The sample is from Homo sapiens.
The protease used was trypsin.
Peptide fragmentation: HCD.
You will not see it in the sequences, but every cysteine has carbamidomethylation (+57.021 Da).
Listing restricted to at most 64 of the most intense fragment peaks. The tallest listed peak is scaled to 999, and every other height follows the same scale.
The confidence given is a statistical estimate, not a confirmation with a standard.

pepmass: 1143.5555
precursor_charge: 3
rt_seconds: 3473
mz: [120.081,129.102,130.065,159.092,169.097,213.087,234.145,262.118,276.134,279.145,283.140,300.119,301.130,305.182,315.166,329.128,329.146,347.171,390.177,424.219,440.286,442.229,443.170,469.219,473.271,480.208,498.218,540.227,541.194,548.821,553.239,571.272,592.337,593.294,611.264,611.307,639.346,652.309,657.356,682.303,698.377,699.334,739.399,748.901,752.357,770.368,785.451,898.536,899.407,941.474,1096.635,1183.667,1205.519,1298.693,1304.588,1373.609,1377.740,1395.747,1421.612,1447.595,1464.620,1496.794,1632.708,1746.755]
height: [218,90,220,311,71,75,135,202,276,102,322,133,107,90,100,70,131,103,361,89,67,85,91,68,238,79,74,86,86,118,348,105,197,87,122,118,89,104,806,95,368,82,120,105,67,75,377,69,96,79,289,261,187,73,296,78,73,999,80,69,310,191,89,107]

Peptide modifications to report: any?
Yes. Modification(s): carbamylation on the N-terminus.

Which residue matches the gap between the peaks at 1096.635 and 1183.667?
Gap 87.032: serine (S), residue mass 87.032.

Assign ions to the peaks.
234.145 = y2 | 305.182 = y3 | 473.271 = y5 | 657.356 = y7 | 785.451 = y8 | 898.536 = y9 | 1096.635 = y11 | 548.821 = y11++ | 1183.667 = y12 | 592.337 = y12++ | 1298.693 = y13 | 1395.747 = y14 | 698.377 = y14++ | 1496.794 = y15 | 748.901 = y15++ | 262.118 = b2 | 390.177 = b3 | 553.239 = b4 | 652.309 = b5 | 1205.519 = b10 | 1304.588 = b11 | 1464.620 = b12 | 1632.708 = b14 | 1746.755 = b15 | 129.102 = y1-H2O | 639.346 = y7-H2O | 1377.740 = y14-H2O | 1447.595 = b12-NH3 | 169.097 = int(PA) | 213.087 = int(PD) | 276.134 = int(FQ) | 283.140 = int(PAN) | 300.119 = int(PDS) | 301.130 = int(NW) | 329.128 = int(CPA) | 424.219 = int(PSPAA) | 440.286 = int(PTIK) | 443.170 = int(CPAN) | 469.219 = int(PANW) | 498.218 = int(PDSPT) | 611.307 = int(PDSPTI) | 120.081 = Imm-F | 159.092 = Imm-W

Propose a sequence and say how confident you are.
(carb)-AFQYVETHGEVCPANWTPDSPTIKPSPAASK
Confidence in the match: very high, 99%
Could also be: none found

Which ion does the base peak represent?
For m/z 1395.747, the assignment is y14: the last 14 residues (PDSPTIKPSPAASK), charge 1+.

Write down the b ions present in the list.
b2, b3, b4, b5, b10, b11, b12, b14 and b15.

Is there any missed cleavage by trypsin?
Count: 0.